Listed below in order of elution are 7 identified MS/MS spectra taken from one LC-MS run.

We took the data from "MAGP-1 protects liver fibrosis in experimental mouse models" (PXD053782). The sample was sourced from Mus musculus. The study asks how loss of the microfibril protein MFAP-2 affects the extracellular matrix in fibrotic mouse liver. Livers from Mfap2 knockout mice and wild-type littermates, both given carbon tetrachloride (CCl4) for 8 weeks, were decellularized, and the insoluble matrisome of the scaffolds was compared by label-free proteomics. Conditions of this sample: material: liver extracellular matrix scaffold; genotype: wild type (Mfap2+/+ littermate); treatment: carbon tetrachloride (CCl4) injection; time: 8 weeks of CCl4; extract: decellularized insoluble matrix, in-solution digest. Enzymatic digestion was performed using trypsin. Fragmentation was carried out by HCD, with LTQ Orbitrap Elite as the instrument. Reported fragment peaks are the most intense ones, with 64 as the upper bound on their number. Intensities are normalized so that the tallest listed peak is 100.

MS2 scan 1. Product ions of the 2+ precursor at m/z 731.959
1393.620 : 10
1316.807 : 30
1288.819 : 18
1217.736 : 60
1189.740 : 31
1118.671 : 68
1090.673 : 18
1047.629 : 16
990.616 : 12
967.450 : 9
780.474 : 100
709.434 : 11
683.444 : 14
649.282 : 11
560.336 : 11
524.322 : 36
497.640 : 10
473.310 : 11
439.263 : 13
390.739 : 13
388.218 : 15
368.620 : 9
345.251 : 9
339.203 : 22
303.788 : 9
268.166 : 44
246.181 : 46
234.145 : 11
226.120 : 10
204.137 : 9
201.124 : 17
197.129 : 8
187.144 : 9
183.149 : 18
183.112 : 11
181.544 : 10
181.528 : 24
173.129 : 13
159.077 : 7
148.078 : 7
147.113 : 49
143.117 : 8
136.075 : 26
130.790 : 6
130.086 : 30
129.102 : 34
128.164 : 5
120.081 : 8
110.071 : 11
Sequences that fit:
* RGPVVTVAPLGAVVK | high, 99%
Formula: C67H119N19O17 | Monoisotopic mass: 1461.9031 Da | Cleavages seen: 8 of 14 | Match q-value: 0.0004 | Taxon: Mus musculus
Fragment annotation:
1393.620 : 10 <?>
1316.807 : 30 <b14>
1288.819 : 18 <?>
1217.736 : 60 <b13>
1189.740 : 31 <a13>
1118.671 : 68 <b12>
1090.673 : 18 <a12>
1047.629 : 16 <b11>
990.616 : 12 <b10>
967.450 : 9 <?>
780.474 : 100 <b8>
709.434 : 11 <b7>
683.444 : 14 <y7>
649.282 : 11 <?>
560.336 : 11 <?>
524.322 : 36 <b11++>
497.640 : 10 <?>
473.310 : 11 <y5>
439.263 : 13 <b9++>
390.739 : 13 <b8++>
388.218 : 15 <?>
368.620 : 9 <?>
345.251 : 9 <y3>
339.203 : 22 <internal APLG>
303.788 : 9 <?>
268.166 : 44 <internal VAP>
246.181 : 46 <y2>
234.145 : 11 <?>
226.120 : 10 <?>
204.137 : 9 <?>
201.124 : 17 <internal VT>
197.129 : 8 <internal PV>
187.144 : 9 <?>
183.149 : 18 <?>
183.112 : 11 <internal VT-H2O>
181.544 : 10 <?>
181.528 : 24 <?>
173.129 : 13 <internal VT-CO>
159.077 : 7 <?>
148.078 : 7 <?>
147.113 : 49 <y1>
143.117 : 8 <?>
136.075 : 26 <?>
130.790 : 6 <?>
130.086 : 30 <y1-NH3>
129.102 : 34 <y1-H2O>
128.164 : 5 <?>
120.081 : 8 <?>
110.071 : 11 <?>

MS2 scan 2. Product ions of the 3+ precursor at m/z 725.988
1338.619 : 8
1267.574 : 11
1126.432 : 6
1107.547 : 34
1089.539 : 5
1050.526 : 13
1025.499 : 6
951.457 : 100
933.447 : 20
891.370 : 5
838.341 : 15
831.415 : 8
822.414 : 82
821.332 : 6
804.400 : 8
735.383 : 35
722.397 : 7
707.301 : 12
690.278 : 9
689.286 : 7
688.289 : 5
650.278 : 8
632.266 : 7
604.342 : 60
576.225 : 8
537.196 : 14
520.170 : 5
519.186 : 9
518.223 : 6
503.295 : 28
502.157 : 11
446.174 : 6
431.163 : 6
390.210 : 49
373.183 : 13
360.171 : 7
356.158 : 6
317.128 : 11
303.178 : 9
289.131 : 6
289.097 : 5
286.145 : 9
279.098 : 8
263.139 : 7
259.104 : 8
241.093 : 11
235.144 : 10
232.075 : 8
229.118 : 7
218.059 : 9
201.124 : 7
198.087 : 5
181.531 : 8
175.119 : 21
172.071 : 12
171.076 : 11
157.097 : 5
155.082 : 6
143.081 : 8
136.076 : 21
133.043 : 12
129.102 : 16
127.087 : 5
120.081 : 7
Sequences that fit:
* NGSYDIGMAC[Carbamidomethyl]GVESMTLSQR | high, 99%
Formula: C87H142N26O33S3 | Monoisotopic mass: 2174.9395 Da | Cleavages seen: 17 of 19 | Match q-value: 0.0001 | Taxon: Mus musculus
Fragment annotation:
1338.619 : 8 <y12>
1267.574 : 11 <y11>
1126.432 : 6 <b11>
1107.547 : 34 <y10>
1089.539 : 5 <y10-H2O>
1050.526 : 13 <y9>
1025.499 : 6 <?>
951.457 : 100 <y8>
933.447 : 20 <y8-H2O>
891.370 : 5 <b9-H2O>
838.341 : 15 <b8>
831.415 : 8 <?>
822.414 : 82 <y7>
821.332 : 6 <?>
804.400 : 8 <y7-H2O>
735.383 : 35 <y6>
722.397 : 7 <?>
707.301 : 12 <b7>
690.278 : 9 <b7-NH3>
689.286 : 7 <b7-H2O>
688.289 : 5 <?>
650.278 : 8 <b6>
632.266 : 7 <b6-H2O>
604.342 : 60 <y5>
576.225 : 8 <?>
537.196 : 14 <b5>
520.170 : 5 <b5-NH3>
519.186 : 9 <b5-H2O>
518.223 : 6 <?>
503.295 : 28 <y4>
502.157 : 11 <?>
446.174 : 6 <internal C[Carbamidomethyl]GVE>
431.163 : 6 <?>
390.210 : 49 <y3>
373.183 : 13 <y3-NH3>
360.171 : 7 <?>
356.158 : 6 <?>
317.128 : 11 <internal C[Carbamidomethyl]GV>
303.178 : 9 <y2>
289.131 : 6 <?>
289.097 : 5 <internal AC[Carbamidomethyl]G>
286.145 : 9 <?>
279.098 : 8 <internal YD>
263.139 : 7 <?>
259.104 : 8 <b3>
241.093 : 11 <b3-H2O>
235.144 : 10 <?>
232.075 : 8 <internal AC[Carbamidomethyl]>
229.118 : 7 <internal DI>
218.059 : 9 <internal C[Carbamidomethyl]G>
201.124 : 7 <internal LS>
198.087 : 5 <?>
181.531 : 8 <?>
175.119 : 21 <y1>
172.071 : 12 <b2>
171.076 : 11 <?>
157.097 : 5 <internal GV>
155.082 : 6 <?>
143.081 : 8 <?>
136.076 : 21 <immonium Y>
133.043 : 12 <immonium C(cam)>
129.102 : 16 <internal GV-CO>
127.087 : 5 <?>
120.081 : 7 <?>

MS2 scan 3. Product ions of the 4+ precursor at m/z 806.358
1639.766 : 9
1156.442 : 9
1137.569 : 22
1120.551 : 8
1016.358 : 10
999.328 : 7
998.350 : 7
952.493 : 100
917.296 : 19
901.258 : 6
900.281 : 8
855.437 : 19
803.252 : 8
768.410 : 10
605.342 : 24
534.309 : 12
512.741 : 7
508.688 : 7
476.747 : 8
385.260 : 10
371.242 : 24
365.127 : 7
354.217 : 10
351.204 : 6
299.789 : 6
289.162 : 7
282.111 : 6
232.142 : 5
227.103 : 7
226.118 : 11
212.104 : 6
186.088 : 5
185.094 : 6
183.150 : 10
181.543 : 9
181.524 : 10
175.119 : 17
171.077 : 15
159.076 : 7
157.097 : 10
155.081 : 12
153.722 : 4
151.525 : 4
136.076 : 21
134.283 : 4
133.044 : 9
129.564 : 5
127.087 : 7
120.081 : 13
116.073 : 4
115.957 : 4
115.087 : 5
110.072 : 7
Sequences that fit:
* FGC[Carbamidomethyl]C[Carbamidomethyl]YDNVASAAGPLGEGC[Carbamidomethyl]VGQPSYAYPVR | fairly high, 90%
Formula: C139H204N38O45S3 | Monoisotopic mass: 3221.4005 Da | Cleavages seen: 13 of 29 | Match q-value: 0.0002 | Taxon: Mus musculus
Fragment annotation:
1639.766 : 9 <y15>
1156.442 : 9 <?>
1137.569 : 22 <y10>
1120.551 : 8 <y10-NH3>
1016.358 : 10 <b8>
999.328 : 7 <b8-NH3>
998.350 : 7 <b8-H2O>
952.493 : 100 <y8>
917.296 : 19 <b7>
901.258 : 6 <?>
900.281 : 8 <b7-NH3>
855.437 : 19 <y7>
803.252 : 8 <b6>
768.410 : 10 <y6>
605.342 : 24 <y5>
534.309 : 12 <y4>
512.741 : 7 <?>
508.688 : 7 <?>
476.747 : 8 <y8++>
385.260 : 10 <?>
371.242 : 24 <y3>
365.127 : 7 <b3>
354.217 : 10 <y3-NH3>
351.204 : 6 <?>
299.789 : 6 <?>
289.162 : 7 <?>
282.111 : 6 <?>
232.142 : 5 <?>
227.103 : 7 <?>
226.118 : 11 <internal QP>
212.104 : 6 <?>
186.088 : 5 <internal GQ>
185.094 : 6 <internal PS>
183.150 : 10 <?>
181.543 : 9 <?>
181.524 : 10 <?>
175.119 : 17 <y1>
171.077 : 15 <?>
159.076 : 7 <internal AS>
157.097 : 10 <internal VG>
155.081 : 12 <internal GP>
153.722 : 4 <?>
151.525 : 4 <?>
136.076 : 21 <immonium Y>
134.283 : 4 <?>
133.044 : 9 <immonium C(cam)>
129.564 : 5 <?>
127.087 : 7 <internal GP-CO>
120.081 : 13 <immonium F>
116.073 : 4 <?>
115.957 : 4 <?>
115.087 : 5 <?>
110.072 : 7 <?>

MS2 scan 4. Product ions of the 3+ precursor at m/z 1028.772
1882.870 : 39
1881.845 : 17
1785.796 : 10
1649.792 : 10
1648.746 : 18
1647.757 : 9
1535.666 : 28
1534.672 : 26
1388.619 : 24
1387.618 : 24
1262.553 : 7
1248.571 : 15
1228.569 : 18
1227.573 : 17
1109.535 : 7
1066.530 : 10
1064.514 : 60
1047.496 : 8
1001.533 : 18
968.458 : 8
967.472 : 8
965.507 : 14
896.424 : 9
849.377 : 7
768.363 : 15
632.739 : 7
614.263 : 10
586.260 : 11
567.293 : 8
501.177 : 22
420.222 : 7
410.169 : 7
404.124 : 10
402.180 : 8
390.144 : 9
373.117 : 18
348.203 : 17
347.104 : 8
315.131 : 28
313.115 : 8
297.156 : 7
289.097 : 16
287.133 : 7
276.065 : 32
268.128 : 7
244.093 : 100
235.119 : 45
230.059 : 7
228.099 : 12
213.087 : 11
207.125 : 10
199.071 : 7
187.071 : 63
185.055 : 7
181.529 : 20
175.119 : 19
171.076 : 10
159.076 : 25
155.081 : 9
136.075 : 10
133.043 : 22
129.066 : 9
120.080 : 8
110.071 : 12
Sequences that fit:
* DAGAC[Carbamidomethyl]DPDC[Carbamidomethyl]QLPHLFC[Carbamidomethyl]YPAQSNFSGTR | high, 99%
Formula: C130H190N38O44S3 | Monoisotopic mass: 3083.2960 Da | Cleavages seen: 15 of 26 | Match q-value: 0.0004 | Taxon: Mus musculus
Fragment annotation:
1882.870 : 39 <?>
1881.845 : 17 <y16>
1785.796 : 10 <?>
1649.792 : 10 <?>
1648.746 : 18 <?>
1647.757 : 9 <y14>
1535.666 : 28 <y13 iso1>
1534.672 : 26 <y13>
1388.619 : 24 <y12 iso1>
1387.618 : 24 <y12>
1262.553 : 7 <?>
1248.571 : 15 <?>
1228.569 : 18 <y11 iso1>
1227.573 : 17 <y11>
1109.535 : 7 <?>
1066.530 : 10 <?>
1064.514 : 60 <y10>
1047.496 : 8 <y10-NH3>
1001.533 : 18 <?>
968.458 : 8 <?>
967.472 : 8 <y9>
965.507 : 14 <?>
896.424 : 9 <y8>
849.377 : 7 <?>
768.363 : 15 <y7>
632.739 : 7 <?>
614.263 : 10 <internal PDC[Carbamidomethyl]QL>
586.260 : 11 <?>
567.293 : 8 <y5>
501.177 : 22 <internal PDC[Carbamidomethyl]Q>
420.222 : 7 <y4>
410.169 : 7 <?>
404.124 : 10 <internal DC[Carbamidomethyl]Q>
402.180 : 8 <internal C[Carbamidomethyl]QL>
390.144 : 9 <?>
373.117 : 18 <internal C[Carbamidomethyl]DP>
348.203 : 17 <internal LPH>
347.104 : 8 <internal AC[Carbamidomethyl]D>
315.131 : 28 <b4>
313.115 : 8 <?>
297.156 : 7 <internal PAQ>
289.097 : 16 <internal C[Carbamidomethyl]Q>
287.133 : 7 <a4>
276.065 : 32 <internal C[Carbamidomethyl]D>
268.128 : 7 <?>
244.093 : 100 <b3>
235.119 : 45 <internal PH>
230.059 : 7 <?>
228.099 : 12 <?>
213.087 : 11 <internal DP>
207.125 : 10 <internal PH-CO>
199.071 : 7 <?>
187.071 : 63 <b2>
185.055 : 7 <?>
181.529 : 20 <?>
175.119 : 19 <y1>
171.076 : 10 <?>
159.076 : 25 <a2>
155.081 : 9 <?>
136.075 : 10 <immonium Y>
133.043 : 22 <immonium C(cam)>
129.066 : 9 <internal AG>
120.080 : 8 <immonium F>
110.071 : 12 <immonium H>

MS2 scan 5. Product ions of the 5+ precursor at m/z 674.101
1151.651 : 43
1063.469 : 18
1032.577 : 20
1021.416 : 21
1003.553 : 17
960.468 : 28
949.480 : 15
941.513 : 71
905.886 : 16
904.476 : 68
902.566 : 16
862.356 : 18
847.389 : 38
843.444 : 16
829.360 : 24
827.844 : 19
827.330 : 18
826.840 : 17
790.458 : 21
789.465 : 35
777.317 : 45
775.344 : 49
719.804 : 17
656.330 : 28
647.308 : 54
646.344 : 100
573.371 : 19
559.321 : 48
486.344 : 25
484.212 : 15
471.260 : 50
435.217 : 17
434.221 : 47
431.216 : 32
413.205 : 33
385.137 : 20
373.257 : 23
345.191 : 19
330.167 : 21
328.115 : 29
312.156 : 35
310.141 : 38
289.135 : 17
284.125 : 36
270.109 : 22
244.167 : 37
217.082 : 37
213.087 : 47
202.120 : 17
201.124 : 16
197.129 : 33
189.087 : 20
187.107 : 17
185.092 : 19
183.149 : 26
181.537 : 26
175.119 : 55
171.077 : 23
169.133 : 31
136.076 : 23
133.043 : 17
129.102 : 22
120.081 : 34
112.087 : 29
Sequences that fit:
* QIC[Carbamidomethyl]PFGSGIIVGPDDSAVDMDEC[Carbamidomethyl]KEPDVC[Carbamidomethyl]R | fairly high, 90%
Formula: C139H220N38O51S4 | Monoisotopic mass: 3365.4672 Da | Cleavages seen: 11 of 29 | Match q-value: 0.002 | Taxon: Mus musculus
Fragment annotation:
1151.651 : 43 <?>
1063.469 : 18 <y8>
1032.577 : 20 <?>
1021.416 : 21 <?>
1003.553 : 17 <?>
960.468 : 28 <b9>
949.480 : 15 <?>
941.513 : 71 <?>
905.886 : 16 <y15++>
904.476 : 68 <?>
902.566 : 16 <?>
862.356 : 18 <y14++>
847.389 : 38 <b8>
843.444 : 16 <?>
829.360 : 24 <b8-H2O>
827.844 : 19 <?>
827.330 : 18 <?>
826.840 : 17 <y13++>
790.458 : 21 <?>
789.465 : 35 <?>
777.317 : 45 <y12++>
775.344 : 49 <y6>
719.804 : 17 <y11++>
656.330 : 28 <?>
647.308 : 54 <?>
646.344 : 100 <?>
573.371 : 19 <?>
559.321 : 48 <?>
486.344 : 25 <?>
484.212 : 15 <?>
471.260 : 50 <?>
435.217 : 17 <?>
434.221 : 47 <y3>
431.216 : 32 <?>
413.205 : 33 <?>
385.137 : 20 <internal GPDD>
373.257 : 23 <?>
345.191 : 19 <?>
330.167 : 21 <?>
328.115 : 29 <internal PDD>
312.156 : 35 <internal PDV>
310.141 : 38 <?>
289.135 : 17 <?>
284.125 : 36 <?>
270.109 : 22 <internal GPD>
244.167 : 37 <?>
217.082 : 37 <?>
213.087 : 47 <?>
202.120 : 17 <?>
201.124 : 16 <?>
197.129 : 33 <?>
189.087 : 20 <?>
187.107 : 17 <?>
185.092 : 19 <?>
183.149 : 26 <?>
181.537 : 26 <?>
175.119 : 55 <y1>
171.077 : 23 <?>
169.133 : 31 <?>
136.076 : 23 <?>
133.043 : 17 <immonium C(cam)>
129.102 : 22 <?>
120.081 : 34 <immonium F>
112.087 : 29 <immonium R-NH3>
Looks chimeric with: QSLILSTSQTTAPDAPPDPTVDQVDDTSIVVR, 5+, precursor 674.14. Ions: 373.26 [y3] | 486.34 [y4] | 573.37 [y5] | 904.48 [y8] | 1003.55 [y9]

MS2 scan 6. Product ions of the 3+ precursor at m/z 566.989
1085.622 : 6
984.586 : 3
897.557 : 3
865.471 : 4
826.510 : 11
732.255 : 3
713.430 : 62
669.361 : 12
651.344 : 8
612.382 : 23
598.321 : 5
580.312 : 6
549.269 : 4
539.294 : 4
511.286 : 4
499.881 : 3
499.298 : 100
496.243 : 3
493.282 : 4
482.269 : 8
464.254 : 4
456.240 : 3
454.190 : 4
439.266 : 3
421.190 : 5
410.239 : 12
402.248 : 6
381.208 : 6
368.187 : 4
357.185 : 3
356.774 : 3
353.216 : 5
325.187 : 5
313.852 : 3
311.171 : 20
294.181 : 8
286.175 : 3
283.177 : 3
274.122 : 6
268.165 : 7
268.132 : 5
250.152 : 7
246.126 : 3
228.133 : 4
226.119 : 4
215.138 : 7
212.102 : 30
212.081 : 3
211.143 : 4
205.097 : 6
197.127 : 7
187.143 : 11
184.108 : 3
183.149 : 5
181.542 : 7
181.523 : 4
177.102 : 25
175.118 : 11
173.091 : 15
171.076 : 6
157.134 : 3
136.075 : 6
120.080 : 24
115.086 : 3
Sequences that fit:
* GFPNVVTSAITLPNIR | high, 99%
Formula: C77H127N21O22 | Monoisotopic mass: 1697.9465 Da | Cleavages seen: 10 of 15 | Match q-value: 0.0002 | Taxon: Mus musculus
Fragment annotation:
1085.622 : 6 <y10>
984.586 : 3 <y9>
897.557 : 3 <y8>
865.471 : 4 <?>
826.510 : 11 <y7>
732.255 : 3 <?>
713.430 : 62 <y6>
669.361 : 12 <?>
651.344 : 8 <?>
612.382 : 23 <y5>
598.321 : 5 <internal PNVVTS>
580.312 : 6 <?>
549.269 : 4 <?>
539.294 : 4 <?>
511.286 : 4 <internal PNVVT>
499.881 : 3 <?>
499.298 : 100 <y4>
496.243 : 3 <?>
493.282 : 4 <?>
482.269 : 8 <y4-NH3>
464.254 : 4 <?>
456.240 : 3 <?>
454.190 : 4 <?>
439.266 : 3 <?>
421.190 : 5 <?>
410.239 : 12 <internal PNVV>
402.248 : 6 <y3>
381.208 : 6 <?>
368.187 : 4 <?>
357.185 : 3 <?>
356.774 : 3 <?>
353.216 : 5 <?>
325.187 : 5 <internal LPN>
313.852 : 3 <?>
311.171 : 20 <internal PNV>
294.181 : 8 <?>
286.175 : 3 <internal AIT>
283.177 : 3 <?>
274.122 : 6 <?>
268.165 : 7 <internal AIT-H2O>
268.132 : 5 <?>
250.152 : 7 <y4++>
246.126 : 3 <?>
228.133 : 4 <internal NI>
226.119 : 4 <?>
215.138 : 7 <internal IT>
212.102 : 30 <internal PN>
212.081 : 3 <?>
211.143 : 4 <internal LP>
205.097 : 6 <b2>
197.127 : 7 <internal IT-H2O>
187.143 : 11 <internal IT-CO>
184.108 : 3 <internal PN-CO>
183.149 : 5 <internal LP-CO>
181.542 : 7 <?>
181.523 : 4 <?>
177.102 : 25 <a2>
175.118 : 11 <y1>
173.091 : 15 <?>
171.076 : 6 <?>
157.134 : 3 <?>
136.075 : 6 <?>
120.080 : 24 <immonium F>
115.086 : 3 <?>

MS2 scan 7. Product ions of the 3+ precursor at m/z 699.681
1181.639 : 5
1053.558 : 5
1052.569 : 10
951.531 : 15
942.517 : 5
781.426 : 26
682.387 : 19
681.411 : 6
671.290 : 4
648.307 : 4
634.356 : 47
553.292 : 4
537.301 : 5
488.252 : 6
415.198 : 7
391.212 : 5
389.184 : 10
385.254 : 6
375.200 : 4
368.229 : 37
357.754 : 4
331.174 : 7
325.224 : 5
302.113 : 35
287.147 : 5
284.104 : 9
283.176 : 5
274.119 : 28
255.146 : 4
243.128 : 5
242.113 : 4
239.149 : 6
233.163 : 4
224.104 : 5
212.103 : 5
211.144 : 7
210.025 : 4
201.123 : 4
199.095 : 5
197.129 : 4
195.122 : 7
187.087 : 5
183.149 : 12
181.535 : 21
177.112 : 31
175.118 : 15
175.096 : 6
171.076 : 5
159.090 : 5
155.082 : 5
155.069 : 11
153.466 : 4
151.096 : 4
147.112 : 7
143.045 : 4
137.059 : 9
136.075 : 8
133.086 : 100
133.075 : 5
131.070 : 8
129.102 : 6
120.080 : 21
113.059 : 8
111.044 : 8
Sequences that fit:
* DWLEGTSQGATGIFPGSFVK | fairly high, 90%
Formula: C96H141N23O30 | Monoisotopic mass: 2096.0215 Da | Cleavages seen: 9 of 19 | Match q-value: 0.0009 | Taxon: Mus musculus
Fragment annotation:
1181.639 : 5 <?>
1053.558 : 5 <?>
1052.569 : 10 <y10>
951.531 : 15 <y9>
942.517 : 5 <?>
781.426 : 26 <y7>
682.387 : 19 <?>
681.411 : 6 <?>
671.290 : 4 <?>
648.307 : 4 <?>
634.356 : 47 <y6>
553.292 : 4 <?>
537.301 : 5 <y5>
488.252 : 6 <internal PGSFV>
415.198 : 7 <b3>
391.212 : 5 <y7++>
389.184 : 10 <internal FPGS>
385.254 : 6 <?>
375.200 : 4 <?>
368.229 : 37 <?>
357.754 : 4 <?>
331.174 : 7 <?>
325.224 : 5 <?>
302.113 : 35 <b2>
287.147 : 5 <?>
284.104 : 9 <b2-H2O>
283.176 : 5 <?>
274.119 : 28 <a2>
255.146 : 4 <?>
243.128 : 5 <?>
242.113 : 4 <internal PGS>
239.149 : 6 <?>
233.163 : 4 <?>
224.104 : 5 <internal PGS-H2O>
212.103 : 5 <?>
211.144 : 7 <?>
210.025 : 4 <?>
201.123 : 4 <?>
199.095 : 5 <?>
197.129 : 4 <y3++>
195.122 : 7 <?>
187.087 : 5 <?>
183.149 : 12 <?>
181.535 : 21 <?>
177.112 : 31 <?>
175.118 : 15 <?>
175.096 : 6 <?>
171.076 : 5 <?>
159.090 : 5 <immonium W>
155.082 : 5 <?>
155.069 : 11 <?>
153.466 : 4 <?>
151.096 : 4 <?>
147.112 : 7 <y1>
143.045 : 4 <?>
137.059 : 9 <?>
136.075 : 8 <?>
133.086 : 100 <?>
133.075 : 5 <?>
131.070 : 8 <?>
129.102 : 6 <y1-H2O>
120.080 : 21 <immonium F>
113.059 : 8 <?>
111.044 : 8 <?>